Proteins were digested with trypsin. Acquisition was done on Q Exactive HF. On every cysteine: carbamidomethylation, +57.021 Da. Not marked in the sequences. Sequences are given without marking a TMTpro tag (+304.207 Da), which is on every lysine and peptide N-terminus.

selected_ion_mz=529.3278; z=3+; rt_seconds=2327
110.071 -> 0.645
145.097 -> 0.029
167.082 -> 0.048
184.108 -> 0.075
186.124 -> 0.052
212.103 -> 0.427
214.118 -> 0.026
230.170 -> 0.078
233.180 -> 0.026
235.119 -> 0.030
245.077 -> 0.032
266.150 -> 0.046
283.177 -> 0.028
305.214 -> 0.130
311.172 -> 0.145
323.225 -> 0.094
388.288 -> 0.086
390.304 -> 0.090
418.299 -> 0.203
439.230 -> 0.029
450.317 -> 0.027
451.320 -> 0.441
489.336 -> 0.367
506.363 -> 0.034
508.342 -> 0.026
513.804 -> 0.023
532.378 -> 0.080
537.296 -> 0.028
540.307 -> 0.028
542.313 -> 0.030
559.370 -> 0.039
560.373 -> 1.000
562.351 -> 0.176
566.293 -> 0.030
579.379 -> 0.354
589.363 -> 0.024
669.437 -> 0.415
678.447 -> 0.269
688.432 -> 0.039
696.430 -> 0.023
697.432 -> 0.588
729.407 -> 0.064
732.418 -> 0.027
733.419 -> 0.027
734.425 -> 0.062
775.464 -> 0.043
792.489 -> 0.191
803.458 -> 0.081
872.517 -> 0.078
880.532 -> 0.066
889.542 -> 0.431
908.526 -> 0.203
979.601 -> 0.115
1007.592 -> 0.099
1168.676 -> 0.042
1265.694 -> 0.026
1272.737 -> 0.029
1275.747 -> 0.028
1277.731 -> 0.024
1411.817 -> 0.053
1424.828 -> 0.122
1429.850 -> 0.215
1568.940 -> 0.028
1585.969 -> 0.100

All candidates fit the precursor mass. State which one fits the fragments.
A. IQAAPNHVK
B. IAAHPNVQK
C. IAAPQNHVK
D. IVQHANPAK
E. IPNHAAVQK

The answer is B. Matches (b and y ions) = 4 for A, 13 for B, 6 for C, 3 for D and 7 for E.

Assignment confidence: secure
Annotated peaks: 110.071 -> immonium H | 184.108 -> int(PN-CO) | 186.124 -> int(NV-CO) | 212.103 -> int(PN) | 214.118 -> int(NV) | 235.119 -> int(HP) | 305.214 -> cleaved tag | 311.172 -> int(PNV) | 390.304 -> a1 | 418.299 -> b1 | 439.230 -> int(PNVQ) | 451.320 -> y1 | 489.336 -> b2 | 513.804 -> y6++ | 532.378 -> a3 | 560.373 -> b3 | 562.351 -> y2-NH3 | 579.379 -> y2 | 669.437 -> a4 | 678.447 -> y3 | 697.432 -> b4 | 775.464 -> y4-NH3 | 792.489 -> y4 | 872.517 -> y5-NH3 | 880.532 -> a6 | 889.542 -> y5 | 908.526 -> b6 | 979.601 -> a7 | 1007.592 -> b7 | 1168.676 -> y8 | 1585.969 -> precursor